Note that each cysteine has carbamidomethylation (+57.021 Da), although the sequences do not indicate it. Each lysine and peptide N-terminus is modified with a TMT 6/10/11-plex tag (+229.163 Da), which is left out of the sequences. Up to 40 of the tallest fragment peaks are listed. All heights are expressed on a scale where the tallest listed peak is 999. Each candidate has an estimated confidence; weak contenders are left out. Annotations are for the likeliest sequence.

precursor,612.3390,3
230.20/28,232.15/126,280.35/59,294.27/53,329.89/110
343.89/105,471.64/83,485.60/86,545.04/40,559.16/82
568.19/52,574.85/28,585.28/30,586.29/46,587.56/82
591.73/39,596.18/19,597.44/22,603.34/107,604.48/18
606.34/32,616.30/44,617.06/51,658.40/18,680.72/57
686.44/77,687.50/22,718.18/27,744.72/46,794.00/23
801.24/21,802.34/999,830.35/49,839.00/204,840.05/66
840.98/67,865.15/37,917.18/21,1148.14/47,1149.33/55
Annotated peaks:
485.60	b7++
587.56	y3-NH3+ or y8-H2O++
Candidate sequences: {"LDQGNVLDM[+15.9949]EVK": "toss-up"}
Precursor neutral mass: 1833.995 Da

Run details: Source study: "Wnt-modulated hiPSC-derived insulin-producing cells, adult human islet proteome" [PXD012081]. The sample derives from Homo sapiens. Recorded for this sample: run type: fraction series; material: hiPSC-derived pancreatic endocrine cells and adult pancreatic islets (mixed in TMT pool); extract: basic pH reversed-phase peptide fraction. The sample was digested using trypsin. Which instrument and fragmentation? Orbitrap Fusion and CID. The fragment scans are low resolution (about ±0.5 m/z).